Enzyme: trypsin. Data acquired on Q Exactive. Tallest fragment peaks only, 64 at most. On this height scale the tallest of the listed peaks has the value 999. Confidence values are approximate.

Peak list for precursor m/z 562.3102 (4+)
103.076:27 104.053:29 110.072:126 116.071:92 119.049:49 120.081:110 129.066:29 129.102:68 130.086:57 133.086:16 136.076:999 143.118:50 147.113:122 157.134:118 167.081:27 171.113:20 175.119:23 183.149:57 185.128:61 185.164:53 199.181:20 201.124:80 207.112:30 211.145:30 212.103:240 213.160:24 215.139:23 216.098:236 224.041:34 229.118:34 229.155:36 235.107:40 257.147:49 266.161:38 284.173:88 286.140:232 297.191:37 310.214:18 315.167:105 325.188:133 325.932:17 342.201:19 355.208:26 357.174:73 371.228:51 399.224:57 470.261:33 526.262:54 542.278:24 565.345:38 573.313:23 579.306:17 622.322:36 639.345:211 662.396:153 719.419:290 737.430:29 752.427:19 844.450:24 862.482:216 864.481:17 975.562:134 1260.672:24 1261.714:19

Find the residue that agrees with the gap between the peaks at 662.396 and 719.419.
Difference 57.023, in line with glycine (G) (residue mass 57.021).

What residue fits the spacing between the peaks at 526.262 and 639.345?
The observed gap, 113.083, agrees with the residue mass of leucine or isoleucine (L/I), 113.084.

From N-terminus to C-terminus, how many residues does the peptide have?
It has 21 residues.

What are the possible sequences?
TNVPNIYAIGDIIE[Methyl]GPPLAHK (fairly confident, 90%)

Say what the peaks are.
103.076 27 none
104.053 29 none
110.072 126 immonium H
116.071 92 none
119.049 49 none
120.081 110 none
129.066 29 none
129.102 68 y1-H2O
130.086 57 y1-NH3
133.086 16 none
136.076 999 immonium Y
143.118 50 internal IG-CO
147.113 122 y1
157.134 118 internal AI-CO
167.081 27 none
171.113 20 internal IG
175.119 23 none
183.149 57 internal PL-CO
185.128 61 internal AI
185.164 53 none
199.181 20 none
201.124 80 internal DI-CO
207.112 30 internal YA-CO
211.145 30 internal PL
212.103 240 internal PN
213.160 24 none
215.139 23 none
216.098 236 b2
224.041 34 none
229.118 34 internal DI
229.155 36 none
235.107 40 internal YA
257.147 49 none
266.161 38 y2-H2O
284.173 88 y2
286.140 232 internal IGD
297.191 37 none
310.214 18 none
315.167 105 b3
325.188 133 internal PNI
325.932 17 none
342.201 19 internal DII
355.208 26 y3
357.174 73 internal AIGD
371.228 51 none
399.224 57 internal IGDI
470.261 33 none
526.262 54 b5
542.278 24 none
565.345 38 y5
573.313 23 none
579.306 17 none
622.322 36 b6-NH3
639.345 211 b6
662.396 153 y6
719.419 290 y7
737.430 29 none
752.427 19 none
844.450 24 none
862.482 216 y8
864.481 17 none
975.562 134 y9
1260.672 24 none
1261.714 19 none

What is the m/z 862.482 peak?
m/z 862.482 is assigned as y8, that is, the last 8 residues (EGPPLAHK), charge 1+.

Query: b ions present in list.
b2, b3, b5 and b6.